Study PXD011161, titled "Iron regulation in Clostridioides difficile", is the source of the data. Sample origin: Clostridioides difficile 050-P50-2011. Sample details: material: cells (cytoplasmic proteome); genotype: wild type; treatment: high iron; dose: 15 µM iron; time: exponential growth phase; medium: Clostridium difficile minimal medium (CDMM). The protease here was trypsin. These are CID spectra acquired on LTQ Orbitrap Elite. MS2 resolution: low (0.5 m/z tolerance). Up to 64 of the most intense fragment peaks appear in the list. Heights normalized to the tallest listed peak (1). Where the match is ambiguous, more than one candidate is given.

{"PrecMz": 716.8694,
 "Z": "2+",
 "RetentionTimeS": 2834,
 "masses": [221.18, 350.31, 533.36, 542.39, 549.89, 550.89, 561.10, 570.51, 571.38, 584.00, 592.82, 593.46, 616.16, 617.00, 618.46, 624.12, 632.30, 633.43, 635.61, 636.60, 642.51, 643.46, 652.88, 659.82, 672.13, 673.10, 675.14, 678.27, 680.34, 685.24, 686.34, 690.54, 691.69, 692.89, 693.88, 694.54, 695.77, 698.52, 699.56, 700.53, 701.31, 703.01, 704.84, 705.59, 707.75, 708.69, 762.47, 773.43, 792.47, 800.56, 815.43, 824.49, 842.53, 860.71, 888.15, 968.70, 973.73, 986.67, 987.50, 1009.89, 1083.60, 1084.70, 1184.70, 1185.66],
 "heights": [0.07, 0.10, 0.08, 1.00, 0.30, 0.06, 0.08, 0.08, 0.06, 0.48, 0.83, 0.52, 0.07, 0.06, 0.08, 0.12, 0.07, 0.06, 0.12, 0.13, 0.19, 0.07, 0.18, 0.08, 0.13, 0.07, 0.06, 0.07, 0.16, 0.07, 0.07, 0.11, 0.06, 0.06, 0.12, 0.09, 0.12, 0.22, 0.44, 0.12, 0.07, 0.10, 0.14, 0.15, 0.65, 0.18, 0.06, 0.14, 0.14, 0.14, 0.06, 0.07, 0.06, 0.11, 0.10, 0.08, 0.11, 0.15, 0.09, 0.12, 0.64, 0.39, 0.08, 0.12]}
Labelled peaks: 642.51 -> y6, 800.56 -> y8, 986.67 -> y10, 1083.60 -> y11, 542.39 -> y11^2, 1184.70 -> y12, 592.82 -> y12^2, 350.31 -> b3, 690.54 -> b7, 584.00 -> y12-18^2, 773.43 -> b8-18, 221.18 -> a2, 707.75 -> precursor-18^2, 643.46 -> y6 isotope, 987.50 -> y10 isotope, 1084.70 -> y11 isotope
Suggested sequence: TFTPGEGTPAVDIK
Confidence: secure, 99%
Alternatives: nothing close
Modified residues: none
Elemental formula: C64H101N15O22
Calculated mass: 1431.7246 Da
Precursor mass error: -0.2 ppm
Matched intensity: 47%
Bond coverage: 6 of 13
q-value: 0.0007
Precursor neutral mass: 1431.724 Da